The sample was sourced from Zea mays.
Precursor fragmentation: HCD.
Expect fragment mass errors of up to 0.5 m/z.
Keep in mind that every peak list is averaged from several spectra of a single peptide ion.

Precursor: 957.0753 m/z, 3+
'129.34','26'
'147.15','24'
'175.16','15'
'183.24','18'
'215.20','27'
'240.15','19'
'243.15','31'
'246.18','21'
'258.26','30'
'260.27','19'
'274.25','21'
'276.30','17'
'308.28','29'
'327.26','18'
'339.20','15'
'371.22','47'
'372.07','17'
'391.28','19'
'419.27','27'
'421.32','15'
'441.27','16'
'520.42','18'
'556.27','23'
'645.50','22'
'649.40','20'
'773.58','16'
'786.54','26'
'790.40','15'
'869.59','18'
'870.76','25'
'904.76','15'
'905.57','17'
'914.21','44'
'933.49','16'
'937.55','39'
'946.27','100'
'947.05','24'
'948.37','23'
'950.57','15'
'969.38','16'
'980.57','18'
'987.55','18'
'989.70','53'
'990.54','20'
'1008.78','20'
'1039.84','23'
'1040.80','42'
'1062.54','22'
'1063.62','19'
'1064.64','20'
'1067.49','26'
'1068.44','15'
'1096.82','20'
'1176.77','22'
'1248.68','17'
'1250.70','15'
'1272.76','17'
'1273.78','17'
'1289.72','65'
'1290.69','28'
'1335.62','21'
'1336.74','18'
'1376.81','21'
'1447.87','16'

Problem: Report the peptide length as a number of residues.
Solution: 23 residues.

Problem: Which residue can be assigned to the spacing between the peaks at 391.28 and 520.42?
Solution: Here the gap is 129.14, a match for glutamate (E) with its residue mass of 129.04.

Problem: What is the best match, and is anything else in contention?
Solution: IEQFC[+57.0215]ITSPNDNDSWEM[+15.9949]HEEMLK, 99%

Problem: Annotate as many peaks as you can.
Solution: 147.15 [y1], 260.27 [y2], 391.28 [y3], 520.42 [y4], 649.40 [y5], 786.54 [y6], 933.49 [y7], 1062.54 [y8], 1248.68 [y9], 1335.62 [y10], 946.27 [y15(2+)], 989.70 [y16(2+)], 1039.84 [y17(2+)], 1096.82 [y18(2+)], 1176.77 [y19(2+)], 243.15 [b2], 371.22 [b3], 969.38 [b16(2+)], 980.57 [y16-H2O(2+)], 215.20 [a2], 372.07 [b3 iso1], 1063.62 [y8 iso1], 1336.74 [y10 iso1]

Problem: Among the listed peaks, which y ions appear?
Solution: y1, y2, y3, y4, y5, y6, y7, y8, y9, y10, y15, y16, y17, y18 and y19.

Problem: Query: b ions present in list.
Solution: b2, b3 and b16.